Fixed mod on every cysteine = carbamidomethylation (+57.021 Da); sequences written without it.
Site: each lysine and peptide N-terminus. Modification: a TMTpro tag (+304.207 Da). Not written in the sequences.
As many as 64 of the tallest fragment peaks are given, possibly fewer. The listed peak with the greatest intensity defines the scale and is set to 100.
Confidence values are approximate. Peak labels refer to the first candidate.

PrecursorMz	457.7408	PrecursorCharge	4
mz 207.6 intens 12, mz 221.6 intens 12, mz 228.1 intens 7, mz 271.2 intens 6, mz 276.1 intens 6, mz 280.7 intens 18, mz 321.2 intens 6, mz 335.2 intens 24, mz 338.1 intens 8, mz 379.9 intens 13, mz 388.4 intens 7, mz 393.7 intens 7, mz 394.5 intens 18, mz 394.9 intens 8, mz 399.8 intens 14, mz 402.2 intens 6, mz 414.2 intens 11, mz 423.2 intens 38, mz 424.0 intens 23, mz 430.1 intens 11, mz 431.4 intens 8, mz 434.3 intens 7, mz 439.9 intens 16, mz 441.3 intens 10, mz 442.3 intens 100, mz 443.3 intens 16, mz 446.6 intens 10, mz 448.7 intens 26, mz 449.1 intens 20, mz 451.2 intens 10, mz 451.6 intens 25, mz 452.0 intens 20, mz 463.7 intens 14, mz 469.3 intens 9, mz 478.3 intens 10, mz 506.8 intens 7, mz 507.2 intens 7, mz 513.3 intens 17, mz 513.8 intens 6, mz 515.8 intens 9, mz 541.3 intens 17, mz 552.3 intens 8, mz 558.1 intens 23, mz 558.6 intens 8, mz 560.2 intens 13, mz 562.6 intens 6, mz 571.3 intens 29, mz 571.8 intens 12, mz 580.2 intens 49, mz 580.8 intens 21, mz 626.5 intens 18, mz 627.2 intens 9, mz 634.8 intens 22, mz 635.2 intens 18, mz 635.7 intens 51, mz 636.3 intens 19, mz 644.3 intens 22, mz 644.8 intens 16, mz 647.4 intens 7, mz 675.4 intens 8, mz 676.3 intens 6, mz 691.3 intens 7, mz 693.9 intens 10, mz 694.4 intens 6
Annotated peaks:
276.1  y2 +TR
423.2  y3 +F
560.2  y4 +H
675.4  y5 +D
402.2  y6^2+ +Q
452.0  y7^2+ +V
515.8  y8^2+ +Q
580.2  y9^2+ +E
644.3  y10^2+ +Q
693.9  y11^2+ +V
442.3  b1 +H
541.3  b2 +V
271.2  b2^2+
399.8  b4^2+ +QE
634.8  b8^2+
414.2  a1
513.3  b6^2+ or a2
443.3  b1 13C
Peptide call: HVQEQVQDHFTR
Confidence: 0.99
Elemental formula: C73[13C]7H123N23[15N]2O24
Explained intensity: 38%
Backbone bonds with an ion: 10 of 11
Protein's organism: Streptomyces formicae
Order taken from the database: T11-R12

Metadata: This sample is of Streptomyces formicae origin. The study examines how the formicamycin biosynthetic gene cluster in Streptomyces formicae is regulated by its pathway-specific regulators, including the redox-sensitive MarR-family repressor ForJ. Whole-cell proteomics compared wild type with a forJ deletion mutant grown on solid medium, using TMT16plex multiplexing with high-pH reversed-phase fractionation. Sample conditions: material: whole-cell biomass; medium: SFM agar; time: 5 days growth. Peptides were generated by digestion with trypsin. MS instrument: Orbitrap Eclipse | fragmentation: CID. Low-resolution MS/MS; allow 0.5 m/z on fragment masses.